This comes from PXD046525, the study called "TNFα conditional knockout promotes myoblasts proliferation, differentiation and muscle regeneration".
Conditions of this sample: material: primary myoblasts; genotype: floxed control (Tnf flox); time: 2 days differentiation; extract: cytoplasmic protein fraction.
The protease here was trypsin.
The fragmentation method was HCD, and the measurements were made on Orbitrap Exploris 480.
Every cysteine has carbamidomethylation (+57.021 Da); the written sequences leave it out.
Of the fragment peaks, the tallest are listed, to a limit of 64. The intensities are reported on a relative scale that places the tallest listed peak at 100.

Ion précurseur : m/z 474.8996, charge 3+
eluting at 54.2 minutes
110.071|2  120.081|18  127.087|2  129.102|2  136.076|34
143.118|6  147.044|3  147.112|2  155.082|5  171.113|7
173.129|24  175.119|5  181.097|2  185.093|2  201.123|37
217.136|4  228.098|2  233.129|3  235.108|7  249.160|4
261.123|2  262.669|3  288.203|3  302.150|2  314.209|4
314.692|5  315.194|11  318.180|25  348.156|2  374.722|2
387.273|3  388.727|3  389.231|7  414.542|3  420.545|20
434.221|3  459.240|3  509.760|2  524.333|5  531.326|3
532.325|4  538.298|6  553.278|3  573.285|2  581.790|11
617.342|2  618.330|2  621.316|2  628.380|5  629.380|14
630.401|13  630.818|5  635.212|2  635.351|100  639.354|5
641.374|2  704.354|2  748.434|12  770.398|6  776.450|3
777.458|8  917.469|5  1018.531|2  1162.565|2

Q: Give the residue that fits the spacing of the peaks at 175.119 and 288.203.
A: A residue mass of 113.084, that of leucine or isoleucine (L/I), matches the observed gap of 113.084.

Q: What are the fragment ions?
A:
110.071: imm. H
120.081: imm. F
136.076: imm. Y
175.119: y1
233.129: a2
261.123: b2
262.669: y4^2
288.203: y2
387.273: y3
420.545: y11^3
459.240: y7^2
509.760: y8^2
524.333: y4
553.278: y9^2
573.285: y10-17^2
581.790: y10^2
621.316: y11-18^2
639.354: y5
770.398: y6
917.469: y7
1018.531: y8
1162.565: y10

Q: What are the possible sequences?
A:
1. YPGSTFMDHVLR | confident